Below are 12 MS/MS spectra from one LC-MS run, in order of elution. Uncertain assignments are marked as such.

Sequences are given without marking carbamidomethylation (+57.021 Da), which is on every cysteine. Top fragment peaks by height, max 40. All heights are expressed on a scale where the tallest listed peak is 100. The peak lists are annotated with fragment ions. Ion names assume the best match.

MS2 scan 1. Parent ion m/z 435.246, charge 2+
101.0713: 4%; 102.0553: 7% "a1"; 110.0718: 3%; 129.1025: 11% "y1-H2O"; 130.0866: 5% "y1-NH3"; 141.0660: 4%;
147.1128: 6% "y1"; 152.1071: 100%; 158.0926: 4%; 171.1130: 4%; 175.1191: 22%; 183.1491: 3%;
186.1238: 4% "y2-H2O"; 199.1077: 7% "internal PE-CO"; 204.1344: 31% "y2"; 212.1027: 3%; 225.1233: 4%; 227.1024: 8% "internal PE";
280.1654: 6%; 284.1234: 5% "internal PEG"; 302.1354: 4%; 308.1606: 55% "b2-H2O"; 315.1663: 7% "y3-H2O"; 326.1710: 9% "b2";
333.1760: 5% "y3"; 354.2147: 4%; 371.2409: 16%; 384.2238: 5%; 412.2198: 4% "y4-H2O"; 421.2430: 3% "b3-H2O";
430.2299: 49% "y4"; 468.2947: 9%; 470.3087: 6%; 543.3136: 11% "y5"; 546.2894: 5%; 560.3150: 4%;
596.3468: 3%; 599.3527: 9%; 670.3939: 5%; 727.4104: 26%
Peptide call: EK[Crotonyl]IPEGK selected as M+1
Conf.: probable, 90%

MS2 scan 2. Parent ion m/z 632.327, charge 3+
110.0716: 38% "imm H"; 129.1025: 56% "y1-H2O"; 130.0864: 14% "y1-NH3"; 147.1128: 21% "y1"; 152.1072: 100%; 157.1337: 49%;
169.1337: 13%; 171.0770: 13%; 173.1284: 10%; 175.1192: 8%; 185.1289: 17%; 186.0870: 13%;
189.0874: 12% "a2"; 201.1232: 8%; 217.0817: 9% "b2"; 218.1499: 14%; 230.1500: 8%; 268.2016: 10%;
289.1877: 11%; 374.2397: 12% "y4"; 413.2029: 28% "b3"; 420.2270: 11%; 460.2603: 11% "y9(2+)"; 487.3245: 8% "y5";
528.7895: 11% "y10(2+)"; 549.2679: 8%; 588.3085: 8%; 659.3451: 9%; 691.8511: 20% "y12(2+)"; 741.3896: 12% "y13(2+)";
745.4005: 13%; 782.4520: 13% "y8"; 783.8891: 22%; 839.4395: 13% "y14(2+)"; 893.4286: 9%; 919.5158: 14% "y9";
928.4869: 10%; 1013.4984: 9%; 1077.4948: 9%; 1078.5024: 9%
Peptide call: TDK[Crotonyl]VYYHHTGHIGGIK selected as M+1
Conf.: probable, 90%

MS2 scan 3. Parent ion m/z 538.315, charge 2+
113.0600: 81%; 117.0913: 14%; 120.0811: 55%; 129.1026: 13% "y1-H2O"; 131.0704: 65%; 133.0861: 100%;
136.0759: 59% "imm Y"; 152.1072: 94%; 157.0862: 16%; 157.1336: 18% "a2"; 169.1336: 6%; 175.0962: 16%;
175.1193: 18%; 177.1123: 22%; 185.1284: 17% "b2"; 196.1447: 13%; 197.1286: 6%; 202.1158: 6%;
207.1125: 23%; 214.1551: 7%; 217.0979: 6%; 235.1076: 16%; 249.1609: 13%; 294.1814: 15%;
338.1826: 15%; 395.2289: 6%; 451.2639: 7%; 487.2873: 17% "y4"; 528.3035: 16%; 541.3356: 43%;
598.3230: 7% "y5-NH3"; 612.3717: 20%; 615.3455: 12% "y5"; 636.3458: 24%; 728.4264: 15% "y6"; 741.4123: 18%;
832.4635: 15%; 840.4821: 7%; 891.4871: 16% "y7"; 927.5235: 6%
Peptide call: LAYLQSK[Crotonyl]GK
Conf.: likely, 70%

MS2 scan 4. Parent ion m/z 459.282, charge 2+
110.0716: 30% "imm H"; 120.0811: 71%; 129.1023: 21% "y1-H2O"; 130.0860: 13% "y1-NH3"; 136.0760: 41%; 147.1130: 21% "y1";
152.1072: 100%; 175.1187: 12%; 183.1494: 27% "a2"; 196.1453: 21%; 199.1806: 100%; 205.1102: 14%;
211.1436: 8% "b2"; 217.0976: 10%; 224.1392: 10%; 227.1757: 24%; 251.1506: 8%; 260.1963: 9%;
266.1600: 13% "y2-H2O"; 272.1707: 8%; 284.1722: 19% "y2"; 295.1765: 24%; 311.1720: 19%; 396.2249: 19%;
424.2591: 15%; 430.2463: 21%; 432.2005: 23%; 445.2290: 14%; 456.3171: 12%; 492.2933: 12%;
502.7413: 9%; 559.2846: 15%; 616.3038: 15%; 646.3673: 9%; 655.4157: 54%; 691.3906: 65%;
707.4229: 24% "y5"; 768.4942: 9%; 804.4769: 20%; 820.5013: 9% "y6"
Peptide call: PINK[Crotonyl]LHK
Conf.: likely, 70%

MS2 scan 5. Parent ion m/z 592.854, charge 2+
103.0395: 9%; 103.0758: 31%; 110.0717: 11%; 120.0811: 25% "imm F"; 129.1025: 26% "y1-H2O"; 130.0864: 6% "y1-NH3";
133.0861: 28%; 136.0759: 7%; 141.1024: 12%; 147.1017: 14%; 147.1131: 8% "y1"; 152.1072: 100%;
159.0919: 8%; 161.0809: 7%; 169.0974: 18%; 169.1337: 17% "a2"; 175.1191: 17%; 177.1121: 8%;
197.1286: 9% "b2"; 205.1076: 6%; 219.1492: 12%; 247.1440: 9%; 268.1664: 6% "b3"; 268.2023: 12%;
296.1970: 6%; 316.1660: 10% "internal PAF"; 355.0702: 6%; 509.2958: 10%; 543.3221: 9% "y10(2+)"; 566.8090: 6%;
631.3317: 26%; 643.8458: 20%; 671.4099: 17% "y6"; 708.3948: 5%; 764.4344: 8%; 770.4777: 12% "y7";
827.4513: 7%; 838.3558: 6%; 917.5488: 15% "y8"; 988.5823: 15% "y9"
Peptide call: VPAFVSGK[Crotonyl]ALK
Conf.: probable, 90%

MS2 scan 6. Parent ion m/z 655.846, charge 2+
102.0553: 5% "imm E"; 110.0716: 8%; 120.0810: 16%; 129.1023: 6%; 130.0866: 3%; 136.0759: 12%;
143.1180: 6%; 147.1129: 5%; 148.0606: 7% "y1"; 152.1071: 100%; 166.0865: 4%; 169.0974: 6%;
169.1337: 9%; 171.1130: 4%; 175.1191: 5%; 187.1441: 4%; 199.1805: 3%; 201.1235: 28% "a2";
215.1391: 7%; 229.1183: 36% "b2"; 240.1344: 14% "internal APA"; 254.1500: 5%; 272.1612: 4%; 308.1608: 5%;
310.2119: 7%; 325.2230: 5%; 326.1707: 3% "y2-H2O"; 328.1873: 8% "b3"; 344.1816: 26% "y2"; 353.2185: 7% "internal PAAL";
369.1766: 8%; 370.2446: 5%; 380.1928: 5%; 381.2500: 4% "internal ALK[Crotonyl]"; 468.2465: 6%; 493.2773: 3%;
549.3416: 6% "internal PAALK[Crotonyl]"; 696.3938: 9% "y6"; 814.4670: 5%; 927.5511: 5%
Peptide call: DLVESAPAALK[Crotonyl]E
Conf.: possible, 40%

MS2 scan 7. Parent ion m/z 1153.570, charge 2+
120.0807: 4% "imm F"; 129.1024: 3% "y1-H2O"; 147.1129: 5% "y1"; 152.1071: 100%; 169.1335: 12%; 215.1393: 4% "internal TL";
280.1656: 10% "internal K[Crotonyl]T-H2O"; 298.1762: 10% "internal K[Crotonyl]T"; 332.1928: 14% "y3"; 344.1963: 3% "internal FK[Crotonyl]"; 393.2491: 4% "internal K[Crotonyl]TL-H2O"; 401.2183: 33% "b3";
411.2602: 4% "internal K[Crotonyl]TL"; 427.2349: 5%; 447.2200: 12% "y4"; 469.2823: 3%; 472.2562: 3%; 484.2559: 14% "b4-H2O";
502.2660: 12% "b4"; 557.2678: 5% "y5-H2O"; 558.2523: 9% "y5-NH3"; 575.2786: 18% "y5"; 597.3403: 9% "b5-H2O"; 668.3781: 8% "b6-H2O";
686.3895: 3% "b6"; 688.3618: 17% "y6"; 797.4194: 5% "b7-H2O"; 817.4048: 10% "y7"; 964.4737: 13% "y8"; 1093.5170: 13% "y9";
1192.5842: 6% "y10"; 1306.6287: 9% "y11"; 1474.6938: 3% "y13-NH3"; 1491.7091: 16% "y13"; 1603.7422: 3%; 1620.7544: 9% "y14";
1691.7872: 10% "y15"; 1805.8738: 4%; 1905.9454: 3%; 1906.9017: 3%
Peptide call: GFK[Crotonyl]TLAEGQNVEFEIQDGQK
Conf.: probable, 90%

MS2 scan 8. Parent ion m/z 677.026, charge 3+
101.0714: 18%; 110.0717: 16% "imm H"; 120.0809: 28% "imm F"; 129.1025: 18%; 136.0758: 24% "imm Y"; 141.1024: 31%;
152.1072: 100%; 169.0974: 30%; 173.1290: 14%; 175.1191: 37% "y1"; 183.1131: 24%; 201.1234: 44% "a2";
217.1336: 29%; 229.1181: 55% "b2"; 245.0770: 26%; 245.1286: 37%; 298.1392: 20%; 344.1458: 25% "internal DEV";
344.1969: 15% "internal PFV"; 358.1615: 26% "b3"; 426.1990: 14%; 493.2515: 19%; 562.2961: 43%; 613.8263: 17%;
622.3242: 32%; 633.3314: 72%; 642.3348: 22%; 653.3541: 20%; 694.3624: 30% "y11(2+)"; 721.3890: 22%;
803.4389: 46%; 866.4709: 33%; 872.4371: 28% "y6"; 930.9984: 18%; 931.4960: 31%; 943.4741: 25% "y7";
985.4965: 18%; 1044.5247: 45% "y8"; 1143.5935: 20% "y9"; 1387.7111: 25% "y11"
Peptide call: IDEVLAPFVTASYNK[Crotonyl]HR selected as M+1
Conf.: probable, 90%

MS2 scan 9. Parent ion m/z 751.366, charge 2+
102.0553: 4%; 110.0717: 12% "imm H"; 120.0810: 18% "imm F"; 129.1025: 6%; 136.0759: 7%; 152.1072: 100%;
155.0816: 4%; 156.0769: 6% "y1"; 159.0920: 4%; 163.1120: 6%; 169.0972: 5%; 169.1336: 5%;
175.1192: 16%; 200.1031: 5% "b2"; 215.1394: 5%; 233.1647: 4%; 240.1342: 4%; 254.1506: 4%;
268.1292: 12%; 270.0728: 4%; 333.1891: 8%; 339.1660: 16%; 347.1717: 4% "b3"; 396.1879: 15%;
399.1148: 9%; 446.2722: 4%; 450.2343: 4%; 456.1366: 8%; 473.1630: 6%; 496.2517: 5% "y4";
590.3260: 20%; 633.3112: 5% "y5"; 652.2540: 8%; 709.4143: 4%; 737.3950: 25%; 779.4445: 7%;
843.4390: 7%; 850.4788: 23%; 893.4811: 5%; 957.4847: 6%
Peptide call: QAFLDFFHSK[Crotonyl]GH
Conf.: possible, 40%

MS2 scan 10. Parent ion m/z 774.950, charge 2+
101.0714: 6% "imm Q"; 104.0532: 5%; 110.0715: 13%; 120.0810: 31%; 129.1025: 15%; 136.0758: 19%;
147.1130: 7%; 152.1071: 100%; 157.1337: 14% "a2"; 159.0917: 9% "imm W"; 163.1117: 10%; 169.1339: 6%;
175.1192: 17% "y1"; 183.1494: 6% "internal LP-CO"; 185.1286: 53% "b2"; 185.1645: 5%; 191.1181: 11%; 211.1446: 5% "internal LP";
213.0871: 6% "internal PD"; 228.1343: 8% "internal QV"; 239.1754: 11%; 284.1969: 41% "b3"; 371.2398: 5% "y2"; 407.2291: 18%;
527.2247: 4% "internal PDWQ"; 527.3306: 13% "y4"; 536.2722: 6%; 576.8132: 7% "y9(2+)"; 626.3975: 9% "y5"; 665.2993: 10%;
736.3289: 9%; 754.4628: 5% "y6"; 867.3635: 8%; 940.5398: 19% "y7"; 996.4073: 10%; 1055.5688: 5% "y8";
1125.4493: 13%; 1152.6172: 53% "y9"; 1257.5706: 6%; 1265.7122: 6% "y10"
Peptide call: ALVLPDWQVGVK[Crotonyl]R
Conf.: probable, 90%

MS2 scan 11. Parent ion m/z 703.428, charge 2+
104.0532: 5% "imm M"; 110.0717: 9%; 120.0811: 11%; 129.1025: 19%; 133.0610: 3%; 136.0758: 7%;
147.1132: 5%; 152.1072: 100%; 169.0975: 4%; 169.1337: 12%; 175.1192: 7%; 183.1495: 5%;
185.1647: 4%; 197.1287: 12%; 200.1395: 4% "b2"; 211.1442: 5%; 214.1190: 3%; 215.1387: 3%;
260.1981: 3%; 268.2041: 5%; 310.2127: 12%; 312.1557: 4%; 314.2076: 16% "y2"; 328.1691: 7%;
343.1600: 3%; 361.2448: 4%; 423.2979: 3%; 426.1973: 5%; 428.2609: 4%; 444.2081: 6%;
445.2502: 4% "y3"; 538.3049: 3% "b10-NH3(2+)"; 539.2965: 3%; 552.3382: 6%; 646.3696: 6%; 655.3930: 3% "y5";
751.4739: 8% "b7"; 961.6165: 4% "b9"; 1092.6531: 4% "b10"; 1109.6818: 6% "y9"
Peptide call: AKPVLLEPIMK[Crotonyl]V
Conf.: possible, 40%

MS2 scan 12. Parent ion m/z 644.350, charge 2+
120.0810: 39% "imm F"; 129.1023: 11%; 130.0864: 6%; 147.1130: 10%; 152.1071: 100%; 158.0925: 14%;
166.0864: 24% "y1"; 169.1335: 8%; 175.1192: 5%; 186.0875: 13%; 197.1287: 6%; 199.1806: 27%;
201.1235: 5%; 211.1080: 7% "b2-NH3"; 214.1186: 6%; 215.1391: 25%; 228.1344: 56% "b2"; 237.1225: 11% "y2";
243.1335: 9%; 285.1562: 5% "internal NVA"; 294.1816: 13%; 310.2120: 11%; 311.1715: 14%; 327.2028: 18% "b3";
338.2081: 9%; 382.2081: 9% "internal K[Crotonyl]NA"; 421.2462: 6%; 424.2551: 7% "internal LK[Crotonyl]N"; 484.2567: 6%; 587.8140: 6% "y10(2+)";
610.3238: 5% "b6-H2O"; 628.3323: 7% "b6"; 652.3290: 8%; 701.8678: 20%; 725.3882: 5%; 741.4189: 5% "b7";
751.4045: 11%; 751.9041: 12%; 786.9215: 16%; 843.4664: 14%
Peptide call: INVATELK[Crotonyl]NAF
Conf.: probable, 90%

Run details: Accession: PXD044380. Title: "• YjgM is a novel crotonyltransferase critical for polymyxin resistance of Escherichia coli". Sample organism: Escherichia coli. The study asks whether lysine crotonylation occurs in Escherichia coli and how the crotonyltransferase YjgM affects polymyxin resistance through crotonylation of PmrA. Crotonylated peptides were enriched from whole-cell protein digests and analysed by LC-MS/MS. Only one wild-type run is deposited here. Experimental condition: material: whole-cell protein; genotype: wild type; extract: crotonyl-lysine peptide enrichment. Protein cleavage by trypsin. How were the spectra acquired? On Q Exactive, using HCD.